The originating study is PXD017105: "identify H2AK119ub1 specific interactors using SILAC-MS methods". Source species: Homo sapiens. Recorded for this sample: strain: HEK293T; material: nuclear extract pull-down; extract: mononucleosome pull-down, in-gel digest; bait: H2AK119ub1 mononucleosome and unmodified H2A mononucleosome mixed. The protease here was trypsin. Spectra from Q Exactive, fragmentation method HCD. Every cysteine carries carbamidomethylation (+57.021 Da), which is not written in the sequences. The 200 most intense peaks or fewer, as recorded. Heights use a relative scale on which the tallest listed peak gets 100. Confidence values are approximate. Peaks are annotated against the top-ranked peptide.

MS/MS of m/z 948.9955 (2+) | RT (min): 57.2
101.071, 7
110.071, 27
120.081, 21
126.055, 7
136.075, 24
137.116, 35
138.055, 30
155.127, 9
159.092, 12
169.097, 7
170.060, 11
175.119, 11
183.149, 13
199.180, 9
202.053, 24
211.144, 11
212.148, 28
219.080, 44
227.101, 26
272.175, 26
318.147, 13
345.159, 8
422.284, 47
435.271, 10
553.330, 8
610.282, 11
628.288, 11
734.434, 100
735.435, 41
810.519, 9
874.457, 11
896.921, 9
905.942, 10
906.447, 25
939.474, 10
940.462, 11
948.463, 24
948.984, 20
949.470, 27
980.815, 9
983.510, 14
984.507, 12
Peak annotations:
- imm. Q, 101.071
- imm. Y, 136.075
- y1-H2O, 137.116
- y1, 155.127
- y2, 212.148
- b2, 219.080
- b3, 318.147
- y4, 422.284
- y5, 553.330
- parent 2+, 948.984
Match: AM[Oxidation]VEYEIDLQK[Label:13C(6)15N(2)]MPLGK[Label:13C(6)15N(2)] (moderate, 80%) / another sequence or form (very low, 20%)